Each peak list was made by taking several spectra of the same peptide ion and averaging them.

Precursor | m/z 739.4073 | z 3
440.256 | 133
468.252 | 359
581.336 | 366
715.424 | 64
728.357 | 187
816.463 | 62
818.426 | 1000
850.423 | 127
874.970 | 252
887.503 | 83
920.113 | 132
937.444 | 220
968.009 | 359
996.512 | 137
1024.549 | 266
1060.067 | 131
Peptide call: PALWIPGTDHAGIATQLVVEK (confidence 0.90)
Modified residues: none; Molecular formula: C102H162N26O29; Calculated mass: 2215.2001 Da; Explained intensity: 79%; Bonds covered: 8 of 20; Stretches of unproven order: P6-I13, Q16-K21
Peak assignments:
* 440.256 = a4
* 468.252 = b4
* 581.336 = b5
* 715.424 = y6
* 816.463 = y7
* 818.426 = y16^2+
* 874.970 = y17^2+
* 887.503 = y8
* 968.009 = y18^2+
* 1024.549 = y19^2+
* 1060.067 = y20^2+

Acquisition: The sample material stems from Zea mays. Method used for fragmentation: CID.